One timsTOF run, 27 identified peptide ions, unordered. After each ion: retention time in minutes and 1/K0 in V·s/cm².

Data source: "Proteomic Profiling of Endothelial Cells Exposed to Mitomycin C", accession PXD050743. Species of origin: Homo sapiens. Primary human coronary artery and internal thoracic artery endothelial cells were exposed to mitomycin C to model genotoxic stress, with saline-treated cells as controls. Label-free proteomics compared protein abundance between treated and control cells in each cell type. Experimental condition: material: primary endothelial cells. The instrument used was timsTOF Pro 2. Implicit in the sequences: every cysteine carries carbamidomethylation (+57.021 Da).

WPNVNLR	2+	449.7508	29.9	0.788
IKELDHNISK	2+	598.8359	8.8	0.921
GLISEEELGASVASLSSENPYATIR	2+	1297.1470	55.8	1.358
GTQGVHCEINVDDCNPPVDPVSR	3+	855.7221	26.3	0.955
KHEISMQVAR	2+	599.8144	9.5	0.906
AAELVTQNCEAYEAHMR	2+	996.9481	20.6	1.196
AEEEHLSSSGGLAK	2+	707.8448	9.9	0.998
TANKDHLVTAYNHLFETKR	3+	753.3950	22.4	0.995
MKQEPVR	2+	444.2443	5.9	0.803
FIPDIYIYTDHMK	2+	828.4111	46.6	1.144
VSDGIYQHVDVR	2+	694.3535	17.7	1.010
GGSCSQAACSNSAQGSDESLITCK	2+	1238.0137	16.1	1.267
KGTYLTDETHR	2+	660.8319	8.2	0.965
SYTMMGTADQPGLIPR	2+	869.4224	38.5	1.093
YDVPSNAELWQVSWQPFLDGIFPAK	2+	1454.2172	63.5	1.419
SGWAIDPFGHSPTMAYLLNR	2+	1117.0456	57.4	1.259
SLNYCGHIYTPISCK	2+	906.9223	27.7	1.135
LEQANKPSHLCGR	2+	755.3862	7.2	1.051
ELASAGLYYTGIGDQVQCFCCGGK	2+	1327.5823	47.6	1.355
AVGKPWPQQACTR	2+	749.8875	13.1	1.018
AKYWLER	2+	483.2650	17.0	0.840
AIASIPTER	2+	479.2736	17.8	0.830
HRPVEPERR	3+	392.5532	5.1	0.725
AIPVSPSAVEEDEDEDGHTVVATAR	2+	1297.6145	30.0	1.298
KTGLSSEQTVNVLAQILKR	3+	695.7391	50.1	0.977
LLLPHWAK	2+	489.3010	32.7	0.870
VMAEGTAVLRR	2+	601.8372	15.1	0.983